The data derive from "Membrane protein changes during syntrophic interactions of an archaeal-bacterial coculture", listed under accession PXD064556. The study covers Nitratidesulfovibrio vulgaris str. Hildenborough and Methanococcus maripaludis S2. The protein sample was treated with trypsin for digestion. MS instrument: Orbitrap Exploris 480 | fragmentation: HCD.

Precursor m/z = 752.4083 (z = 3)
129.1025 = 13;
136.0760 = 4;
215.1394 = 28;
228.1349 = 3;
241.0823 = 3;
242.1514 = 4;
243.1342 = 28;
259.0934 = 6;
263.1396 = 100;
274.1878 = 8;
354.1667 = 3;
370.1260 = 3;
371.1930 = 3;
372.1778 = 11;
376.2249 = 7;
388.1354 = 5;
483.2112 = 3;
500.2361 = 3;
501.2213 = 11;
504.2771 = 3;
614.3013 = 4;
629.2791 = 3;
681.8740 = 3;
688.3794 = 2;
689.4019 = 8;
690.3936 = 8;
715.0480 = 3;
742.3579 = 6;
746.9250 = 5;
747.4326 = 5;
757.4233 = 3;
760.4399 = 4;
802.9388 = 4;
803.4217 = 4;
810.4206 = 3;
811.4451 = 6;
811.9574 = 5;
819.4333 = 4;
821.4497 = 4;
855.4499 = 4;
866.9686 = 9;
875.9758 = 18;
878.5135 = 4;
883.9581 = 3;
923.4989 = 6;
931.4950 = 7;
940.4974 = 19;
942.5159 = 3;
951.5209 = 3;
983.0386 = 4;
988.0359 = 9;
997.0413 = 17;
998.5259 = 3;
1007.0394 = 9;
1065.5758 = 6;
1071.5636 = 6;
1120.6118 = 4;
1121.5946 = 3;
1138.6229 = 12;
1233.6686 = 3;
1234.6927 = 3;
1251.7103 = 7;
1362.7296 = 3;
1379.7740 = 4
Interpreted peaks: 263.1396 = y2 +PF, 376.2249 = y3 +I, 951.5209 = y8, 757.4233 = y13++, 821.4497 = y14++ +Q, 942.5159 = y16++ +EL, 1007.0394 = y17++ +E, 1071.5636 = y18++ +E, 243.1342 = b2 +IE, 372.1778 = b3 +E, 501.2213 = b4 +E, 614.3013 = b5 +L, 742.3579 = b6 +Q, 855.4499 = b7 +I, 940.4974 = b16++, 997.0413 = b17++ +I, 998.5259 = y17-NH3++, 354.1667 = b3-H2O, 483.2112 = b4-H2O, 931.4950 = b16-H2O++, 988.0359 = b17-H2O++, 215.1394 = a2, 241.0823 = int. EE-H2O, 242.1514 = int. LQ, 259.0934 = int. EE, 370.1260 = int. EEE-H2O, 371.1930 = int. ELQ, 388.1354 = int. EEE, 500.2361 = int. EELQ, 136.0760 = Imm-Y
Potential peptides: {"IEEELQISKYAGKDFKIPF": "99%"}
Modifications: none | Molecular formula: C106H163N23O31 | Monoisotopic mass: 2254.1885 Da | Error: +6.4 ppm | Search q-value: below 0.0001 | Protein: Enolase (eno, Q6M075) | Neutral mass: 2254.203 Da | Stretches of unproven order: S8-A11, G12-K16, P18-F19